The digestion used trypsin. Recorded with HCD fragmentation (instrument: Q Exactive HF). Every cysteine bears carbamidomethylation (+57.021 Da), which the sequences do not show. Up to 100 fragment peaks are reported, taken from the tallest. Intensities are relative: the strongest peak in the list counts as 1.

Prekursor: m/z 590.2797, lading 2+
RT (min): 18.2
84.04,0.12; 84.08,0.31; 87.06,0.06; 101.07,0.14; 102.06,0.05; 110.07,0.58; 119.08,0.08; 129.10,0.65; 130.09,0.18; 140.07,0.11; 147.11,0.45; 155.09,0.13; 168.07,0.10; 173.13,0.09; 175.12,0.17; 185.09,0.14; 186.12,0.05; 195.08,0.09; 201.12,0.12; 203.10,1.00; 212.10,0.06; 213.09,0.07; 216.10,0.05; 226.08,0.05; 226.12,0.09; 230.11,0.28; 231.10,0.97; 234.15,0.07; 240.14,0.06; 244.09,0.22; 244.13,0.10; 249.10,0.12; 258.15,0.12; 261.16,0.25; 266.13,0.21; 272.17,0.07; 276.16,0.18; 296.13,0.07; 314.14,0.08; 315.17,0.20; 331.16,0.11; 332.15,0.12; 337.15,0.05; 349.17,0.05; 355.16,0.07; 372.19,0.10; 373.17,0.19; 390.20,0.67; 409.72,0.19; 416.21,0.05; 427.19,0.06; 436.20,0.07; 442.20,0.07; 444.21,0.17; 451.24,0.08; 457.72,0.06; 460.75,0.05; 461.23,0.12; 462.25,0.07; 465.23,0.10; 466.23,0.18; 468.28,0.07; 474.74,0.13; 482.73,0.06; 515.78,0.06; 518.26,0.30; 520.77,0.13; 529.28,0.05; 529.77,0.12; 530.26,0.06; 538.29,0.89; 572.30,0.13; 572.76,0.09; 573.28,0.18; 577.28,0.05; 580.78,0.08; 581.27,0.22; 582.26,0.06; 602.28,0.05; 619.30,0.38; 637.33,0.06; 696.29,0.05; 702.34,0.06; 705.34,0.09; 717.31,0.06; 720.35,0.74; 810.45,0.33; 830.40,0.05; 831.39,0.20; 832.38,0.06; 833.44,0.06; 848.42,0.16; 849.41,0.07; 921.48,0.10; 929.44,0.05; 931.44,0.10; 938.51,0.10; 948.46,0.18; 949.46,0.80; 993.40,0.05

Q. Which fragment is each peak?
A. y1 +K (147.11); y2 +N (261.16); y3 +E (390.20); y4 +A (461.23); y5 +G (518.26); y6 +T (619.30); y7 +T (720.35); y8 +Q (848.42); y9 +T (949.46); b2 +TE (231.10); b3 +T (332.15); y1-H2O (129.10); y1-NH3 (130.09); y2-NH3 (244.13); y3-H2O (372.19); y3-NH3 (373.17); y4-NH3 (444.21); y6-NH3 (602.28); y7-H2O (702.34); y8-H2O (830.40); y8-NH3 (831.39); y9-H2O 2+ (466.23); b2-H2O (213.09); b3-H2O (314.14); b4-H2O (442.20); a2 (203.10); precursor-H2O 2+ (581.27); internal TQ-H2O (212.10); internal EN-CO (216.10); internal EN-H2O (226.08); internal TQ (230.11); internal EN (244.09); internal TQT (331.16); immonium E-H2O (84.04); immonium K-NH3 (84.08); immonium N (87.06); immonium Q (101.07); immonium E (102.06)

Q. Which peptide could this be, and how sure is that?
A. TETQTTGAENK
Confidence: very high, 99%

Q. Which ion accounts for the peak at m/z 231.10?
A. m/z 231.10: b2, the first 2 residues (TE), charge 1+.

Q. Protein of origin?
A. Kanadaptin (SLC4A1AP, Q9BWU0), residues 535 to 545.

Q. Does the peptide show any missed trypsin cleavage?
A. None were missed.